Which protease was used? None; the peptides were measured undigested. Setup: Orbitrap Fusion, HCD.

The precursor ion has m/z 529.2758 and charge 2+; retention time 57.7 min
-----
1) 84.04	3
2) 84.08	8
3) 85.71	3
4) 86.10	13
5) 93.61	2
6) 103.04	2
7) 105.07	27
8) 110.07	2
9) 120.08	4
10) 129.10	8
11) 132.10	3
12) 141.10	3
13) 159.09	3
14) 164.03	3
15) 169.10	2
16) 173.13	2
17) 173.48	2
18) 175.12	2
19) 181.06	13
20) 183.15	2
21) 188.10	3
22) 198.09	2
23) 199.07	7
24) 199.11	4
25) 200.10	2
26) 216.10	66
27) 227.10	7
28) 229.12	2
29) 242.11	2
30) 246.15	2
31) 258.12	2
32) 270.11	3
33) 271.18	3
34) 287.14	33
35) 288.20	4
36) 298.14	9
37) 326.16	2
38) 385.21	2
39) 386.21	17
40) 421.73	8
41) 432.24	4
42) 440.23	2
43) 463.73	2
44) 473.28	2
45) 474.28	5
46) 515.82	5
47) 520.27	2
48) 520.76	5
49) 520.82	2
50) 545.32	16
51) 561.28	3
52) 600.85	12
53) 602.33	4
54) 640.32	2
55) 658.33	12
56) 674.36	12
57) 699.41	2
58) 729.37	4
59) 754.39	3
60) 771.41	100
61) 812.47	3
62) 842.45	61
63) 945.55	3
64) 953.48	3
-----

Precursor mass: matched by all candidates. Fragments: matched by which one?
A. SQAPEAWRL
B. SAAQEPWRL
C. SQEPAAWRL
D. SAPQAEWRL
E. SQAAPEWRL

(A)
How many b and y ions match? 12 for A, 4 for B, 8 for C, 5 for D and 10 for E.

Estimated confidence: almost certain
Peak labels: imm E-H2O 84.04; imm L/I 86.10; y1 132.10; internal AP-CO 141.10; imm W 159.09; internal AP 169.10; a2 188.10; b2-H2O 198.09; b2-NH3 199.07; internal PE-CO 199.11; internal QA 200.10; b2 216.10; internal PE 227.10; internal AW 258.12; b3-NH3 270.11; y2-NH3 271.18; b3 287.14; y2 288.20; internal APE 298.14; y6^2 386.21; y7^2 421.73; b8^2 463.73; y3 474.28; prec-H2O^2 520.27; prec-NH3^2 520.76; y4 545.32; internal PEAWR 640.32; y5 674.36; y6-NH3 754.39; y6 771.41; y7 842.45; y8-NH3 953.48